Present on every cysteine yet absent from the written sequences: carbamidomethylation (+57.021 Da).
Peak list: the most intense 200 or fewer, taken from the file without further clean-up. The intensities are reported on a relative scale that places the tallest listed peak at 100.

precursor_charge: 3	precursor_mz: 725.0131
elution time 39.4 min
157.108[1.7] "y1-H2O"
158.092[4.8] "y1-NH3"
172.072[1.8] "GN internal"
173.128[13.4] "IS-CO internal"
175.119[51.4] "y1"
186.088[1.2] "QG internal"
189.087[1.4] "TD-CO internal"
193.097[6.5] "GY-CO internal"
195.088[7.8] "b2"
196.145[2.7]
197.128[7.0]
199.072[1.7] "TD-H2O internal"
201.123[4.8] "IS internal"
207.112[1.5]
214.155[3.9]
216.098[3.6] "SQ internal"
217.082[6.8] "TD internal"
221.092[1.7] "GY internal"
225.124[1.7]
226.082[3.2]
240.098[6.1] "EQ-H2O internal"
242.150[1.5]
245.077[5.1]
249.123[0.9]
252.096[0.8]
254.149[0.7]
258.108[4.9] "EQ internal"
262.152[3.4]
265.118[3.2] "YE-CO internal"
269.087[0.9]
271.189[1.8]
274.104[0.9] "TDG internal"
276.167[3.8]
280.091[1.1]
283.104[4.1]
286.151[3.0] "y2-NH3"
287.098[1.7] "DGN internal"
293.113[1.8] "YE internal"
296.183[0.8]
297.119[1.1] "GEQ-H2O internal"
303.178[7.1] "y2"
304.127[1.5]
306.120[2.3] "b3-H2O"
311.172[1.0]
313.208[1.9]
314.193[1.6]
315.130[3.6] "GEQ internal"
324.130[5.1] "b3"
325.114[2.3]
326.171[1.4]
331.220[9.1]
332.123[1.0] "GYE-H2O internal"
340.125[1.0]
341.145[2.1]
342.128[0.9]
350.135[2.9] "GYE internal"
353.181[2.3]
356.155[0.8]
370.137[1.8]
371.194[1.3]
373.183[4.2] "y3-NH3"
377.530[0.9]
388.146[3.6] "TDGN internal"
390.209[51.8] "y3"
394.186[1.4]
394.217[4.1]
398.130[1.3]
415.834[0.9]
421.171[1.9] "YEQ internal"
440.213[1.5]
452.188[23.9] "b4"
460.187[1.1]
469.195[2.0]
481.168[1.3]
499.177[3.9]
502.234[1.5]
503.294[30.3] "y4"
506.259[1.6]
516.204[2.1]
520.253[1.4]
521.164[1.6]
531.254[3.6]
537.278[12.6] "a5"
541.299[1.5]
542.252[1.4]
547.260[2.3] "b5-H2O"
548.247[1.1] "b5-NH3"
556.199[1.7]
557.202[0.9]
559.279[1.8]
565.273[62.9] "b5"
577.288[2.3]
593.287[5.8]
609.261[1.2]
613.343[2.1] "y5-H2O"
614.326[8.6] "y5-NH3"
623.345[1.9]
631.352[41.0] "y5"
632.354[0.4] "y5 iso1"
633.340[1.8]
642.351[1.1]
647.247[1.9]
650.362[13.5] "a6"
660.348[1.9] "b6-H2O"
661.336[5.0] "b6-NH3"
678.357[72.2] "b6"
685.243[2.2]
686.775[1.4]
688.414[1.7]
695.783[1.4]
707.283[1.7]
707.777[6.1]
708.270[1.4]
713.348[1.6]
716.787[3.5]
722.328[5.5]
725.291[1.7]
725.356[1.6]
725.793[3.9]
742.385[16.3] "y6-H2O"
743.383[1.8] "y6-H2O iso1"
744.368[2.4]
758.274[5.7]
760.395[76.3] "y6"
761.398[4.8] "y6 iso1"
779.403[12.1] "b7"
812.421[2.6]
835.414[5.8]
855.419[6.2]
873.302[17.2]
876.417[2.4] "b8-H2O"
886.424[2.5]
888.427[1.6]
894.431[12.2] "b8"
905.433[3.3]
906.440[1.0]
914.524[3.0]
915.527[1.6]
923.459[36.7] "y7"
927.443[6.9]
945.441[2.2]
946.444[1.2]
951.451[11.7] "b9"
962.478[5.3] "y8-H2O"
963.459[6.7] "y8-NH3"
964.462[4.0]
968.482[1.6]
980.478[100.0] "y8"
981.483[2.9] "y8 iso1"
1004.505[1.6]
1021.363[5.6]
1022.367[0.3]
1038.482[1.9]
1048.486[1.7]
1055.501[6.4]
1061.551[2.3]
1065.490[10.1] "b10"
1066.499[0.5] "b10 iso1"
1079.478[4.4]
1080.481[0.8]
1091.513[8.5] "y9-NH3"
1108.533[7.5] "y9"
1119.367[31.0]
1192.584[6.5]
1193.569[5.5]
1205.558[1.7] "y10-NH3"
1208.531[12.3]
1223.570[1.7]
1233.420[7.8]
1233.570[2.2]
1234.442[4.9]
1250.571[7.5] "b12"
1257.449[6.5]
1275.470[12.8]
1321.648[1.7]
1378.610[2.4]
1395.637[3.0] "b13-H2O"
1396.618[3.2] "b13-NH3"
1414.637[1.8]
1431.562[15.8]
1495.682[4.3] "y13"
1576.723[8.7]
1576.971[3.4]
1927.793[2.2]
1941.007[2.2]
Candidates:
- HGEQLITDGNQGYEQISQR - 0.99
Precursor error: -1.0 ppm; Explained intensity: 68%; Bond coverage: 17 of 18; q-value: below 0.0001; Protein match: Spectrin beta chain (A0A3Q0KNV9); Protein's organism: Schistosoma mansoni; Order not shown by the fragments: H1-G2
Likely also present: QLEDELESTETR (2+, m/z 725.34): b2 242.15, y2 276.17, b3 371.19, y4 506.26, y5 593.29, y6 722.33, y7 835.41, y8 964.46, y9 1079.48, y10 1208.53

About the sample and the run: This sample is of Schistosoma mansoni origin. Recorded for this sample: material: esophageal fragment; time: adult, 45 days after mouse infection. Proteolysis was carried out with trypsin.